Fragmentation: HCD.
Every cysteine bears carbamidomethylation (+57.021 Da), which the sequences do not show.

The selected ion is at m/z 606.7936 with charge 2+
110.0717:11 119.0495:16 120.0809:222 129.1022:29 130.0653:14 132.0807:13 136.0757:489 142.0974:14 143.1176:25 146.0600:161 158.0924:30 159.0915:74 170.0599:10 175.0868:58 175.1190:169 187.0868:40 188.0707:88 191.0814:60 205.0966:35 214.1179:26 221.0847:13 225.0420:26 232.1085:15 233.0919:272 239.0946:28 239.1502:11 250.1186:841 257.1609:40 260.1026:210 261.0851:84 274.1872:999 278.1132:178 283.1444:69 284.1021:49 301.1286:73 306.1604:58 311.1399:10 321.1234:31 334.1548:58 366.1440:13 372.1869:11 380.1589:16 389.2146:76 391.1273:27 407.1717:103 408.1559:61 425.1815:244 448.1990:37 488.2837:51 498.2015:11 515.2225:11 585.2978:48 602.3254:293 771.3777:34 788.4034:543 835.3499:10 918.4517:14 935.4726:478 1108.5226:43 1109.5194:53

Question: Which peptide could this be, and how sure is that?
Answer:
#1 NYFWNVDVR (0.99)

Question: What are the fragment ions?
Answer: 120.0809 -> imm. F, 136.0757 -> imm. Y, 158.0924 -> y1-NH3, 159.0915 -> imm. W, 175.1190 -> y1, 214.1179 -> int(NV), 250.1186 -> a2, 257.1609 -> y2-NH3, 260.1026 -> b2-H2O, 261.0851 -> b2-NH3, 274.1872 -> y2, 278.1132 -> b2, 283.1444 -> int(YF-CO), 301.1286 -> int(WN), 306.1604 -> int(FW-CO), 311.1399 -> int(YF), 334.1548 -> int(FW), 372.1869 -> y3-NH3, 389.2146 -> y3, 407.1717 -> b3-H2O, 408.1559 -> b3-NH3, 425.1815 -> b3, 448.1990 -> int(FWN), 488.2837 -> y4, 515.2225 -> int(WNVD), 585.2978 -> y5-NH3, 602.3254 -> y5, 771.3777 -> y6-NH3, 788.4034 -> y6, 918.4517 -> y7-NH3, 935.4726 -> y7

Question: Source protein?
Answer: Ceramide transfer protein (CERT1, Q9Y5P4), residues 460 to 468.

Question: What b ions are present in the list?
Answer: b2 and b3.

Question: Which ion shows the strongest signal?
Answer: Assignment for m/z 274.1872: y2, i.e. the last 2 residues (VR), charge 1+.